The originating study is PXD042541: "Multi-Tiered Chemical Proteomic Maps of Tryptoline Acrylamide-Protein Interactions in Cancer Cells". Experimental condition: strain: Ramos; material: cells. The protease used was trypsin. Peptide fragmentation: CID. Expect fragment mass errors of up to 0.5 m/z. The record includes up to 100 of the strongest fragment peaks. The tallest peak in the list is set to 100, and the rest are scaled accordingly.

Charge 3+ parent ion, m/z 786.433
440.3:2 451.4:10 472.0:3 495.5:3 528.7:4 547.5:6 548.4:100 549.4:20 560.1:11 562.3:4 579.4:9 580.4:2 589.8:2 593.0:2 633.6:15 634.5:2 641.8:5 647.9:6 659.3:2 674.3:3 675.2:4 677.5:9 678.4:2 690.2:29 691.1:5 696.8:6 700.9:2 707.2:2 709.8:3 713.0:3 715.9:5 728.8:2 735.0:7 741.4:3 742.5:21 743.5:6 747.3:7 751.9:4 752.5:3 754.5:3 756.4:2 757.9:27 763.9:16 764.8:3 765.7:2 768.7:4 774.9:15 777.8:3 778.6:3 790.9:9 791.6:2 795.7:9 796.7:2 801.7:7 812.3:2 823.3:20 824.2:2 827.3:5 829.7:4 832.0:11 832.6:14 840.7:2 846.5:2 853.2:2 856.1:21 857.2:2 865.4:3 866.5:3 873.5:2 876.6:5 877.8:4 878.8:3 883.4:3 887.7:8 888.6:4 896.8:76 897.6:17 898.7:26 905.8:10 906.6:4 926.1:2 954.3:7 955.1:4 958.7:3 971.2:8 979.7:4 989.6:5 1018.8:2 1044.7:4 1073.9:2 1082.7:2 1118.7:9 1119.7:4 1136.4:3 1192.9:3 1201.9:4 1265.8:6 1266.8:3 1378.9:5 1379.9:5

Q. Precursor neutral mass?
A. That works out to 2356.277 Da: (m/z − 1.00728) × 3.

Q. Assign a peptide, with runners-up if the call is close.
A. (tmtpro)-DVDELLEFINSTEPK(tmtpro), confident

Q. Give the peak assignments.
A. 451.4 (y1), 548.4 (y2), 549.4 (y2 M+1), 560.1 (b7(2+)), 633.6 (b8(2+)), 677.5 (y3), 678.4 (y3 M+1), 690.2 (b9(2+)), 790.9 (b11(2+)), 832.0 (b12-H2O(2+)), 876.6 (b5), 896.8 (b13-H2O(2+)), 905.8 (b13(2+)), 979.7 (y6), 989.6 (b6), 1118.7 (b7), 1119.7 (b7 M+1), 1265.8 (b8), 1266.8 (b8 M+1), 1378.9 (b9)